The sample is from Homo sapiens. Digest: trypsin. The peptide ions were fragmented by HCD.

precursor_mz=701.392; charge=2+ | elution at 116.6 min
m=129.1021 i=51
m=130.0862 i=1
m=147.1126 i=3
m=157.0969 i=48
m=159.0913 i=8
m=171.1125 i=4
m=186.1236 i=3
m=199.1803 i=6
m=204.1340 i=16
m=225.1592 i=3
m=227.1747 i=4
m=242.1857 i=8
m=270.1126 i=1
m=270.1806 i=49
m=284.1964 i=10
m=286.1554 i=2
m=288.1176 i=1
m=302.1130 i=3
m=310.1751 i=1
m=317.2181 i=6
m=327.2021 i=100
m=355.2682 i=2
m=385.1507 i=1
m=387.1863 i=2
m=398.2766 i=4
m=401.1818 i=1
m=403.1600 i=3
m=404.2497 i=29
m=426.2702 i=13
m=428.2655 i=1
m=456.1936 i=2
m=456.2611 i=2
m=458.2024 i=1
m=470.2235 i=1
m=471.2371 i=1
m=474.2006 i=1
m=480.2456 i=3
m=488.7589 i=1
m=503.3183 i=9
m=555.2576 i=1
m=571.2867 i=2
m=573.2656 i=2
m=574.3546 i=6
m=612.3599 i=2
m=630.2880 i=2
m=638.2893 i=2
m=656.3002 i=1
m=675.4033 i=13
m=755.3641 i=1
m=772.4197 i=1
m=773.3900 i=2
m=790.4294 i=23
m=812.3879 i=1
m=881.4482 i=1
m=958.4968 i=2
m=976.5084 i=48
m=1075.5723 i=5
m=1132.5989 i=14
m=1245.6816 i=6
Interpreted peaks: 147.1126 is y1, 204.1340 is y2, 317.2181 is y3, 404.2497 is y4, 503.3183 is y5, 574.3546 is y6, 675.4033 is y7, 790.4294 is y8, 976.5084 is y9, 488.7589 is y9++, 1075.5723 is y10, 1132.5989 is y11, 1245.6816 is y12, 157.0969 is b1, 270.1806 is b2, 327.2021 is b3, 426.2702 is b4, 130.0862 is y1-NH3, 186.1236 is y2-H2O, 772.4197 is y8-H2O, 958.4968 is y9-H2O, 480.2456 is y9-NH3++, 881.4482 is b8-H2O, 129.1021 is a1, 242.1857 is a2, 398.2766 is a4, 171.1125 is int. LG, 286.1554 is int. VW, 288.1176 is int. DTA, 302.1130 is int. WD, 385.1507 is int. WDT-H2O, 387.1863 is int. DTAV, 401.1818 is int. VWD, 403.1600 is int. WDT, 456.2611 is int. LGVW, 458.2024 is int. GVWD, 474.2006 is int. WDTA, 159.0913 is immonium W
Rank 1: [Carbamyl]-ILGVWDTAVSLGK
ID confidence: high
Next best: none close
Matched intensity: 91%
Cleavages seen: 12 of 12
Order not shown by the fragments: none